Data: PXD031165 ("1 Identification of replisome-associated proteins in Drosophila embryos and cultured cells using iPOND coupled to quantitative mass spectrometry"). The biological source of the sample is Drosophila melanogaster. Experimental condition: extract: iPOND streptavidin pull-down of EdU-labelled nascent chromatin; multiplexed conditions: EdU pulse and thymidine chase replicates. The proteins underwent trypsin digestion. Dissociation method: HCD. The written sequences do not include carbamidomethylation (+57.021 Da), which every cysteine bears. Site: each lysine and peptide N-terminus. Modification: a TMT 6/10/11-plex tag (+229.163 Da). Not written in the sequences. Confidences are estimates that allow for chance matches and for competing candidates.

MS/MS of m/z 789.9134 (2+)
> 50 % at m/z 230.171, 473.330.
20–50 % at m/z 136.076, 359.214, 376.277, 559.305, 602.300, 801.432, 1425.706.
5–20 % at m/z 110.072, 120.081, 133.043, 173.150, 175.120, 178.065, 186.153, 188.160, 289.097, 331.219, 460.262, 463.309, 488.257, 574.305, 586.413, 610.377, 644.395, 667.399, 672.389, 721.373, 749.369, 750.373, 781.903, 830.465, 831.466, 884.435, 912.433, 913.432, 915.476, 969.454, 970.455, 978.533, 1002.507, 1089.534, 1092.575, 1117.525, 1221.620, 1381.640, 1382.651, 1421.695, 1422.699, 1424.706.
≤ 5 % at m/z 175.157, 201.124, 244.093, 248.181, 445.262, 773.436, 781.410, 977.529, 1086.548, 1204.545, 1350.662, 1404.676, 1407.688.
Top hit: EENFYGFSK
Estimated confidence: high
PTMs: only the fixed ones
Elemental formula: C68[13C]8H109N13[15N]2O21
Precursor mass error: -0.6 ppm
Explained intensity: 46%
Bond coverage: 8 of 8
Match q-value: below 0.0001
Protein match: Chromosomal serine/threonine-protein kinase JIL-1 (JIL-1, Q9V3I5)
Protein's organism: Drosophila melanogaster
Precursor neutral mass: 1577.812 Da
Fragment ions: 120.081 imm(F), 136.076 imm(Y), 230.171 tag ion, 331.219 a(1), 359.214 b(1), 376.277 y(1), 460.262 a(2), 463.309 y(2), 488.257 b(2), 574.305 a(3), 602.300 b(3), 610.377 y(3), 667.399 y(4), 721.373 a(4), 749.369 b(4), 781.410 precursor-NH3(2+), 830.465 y(5), 884.435 a(5), 912.433 b(5), 969.454 b(6), 977.529 y(6)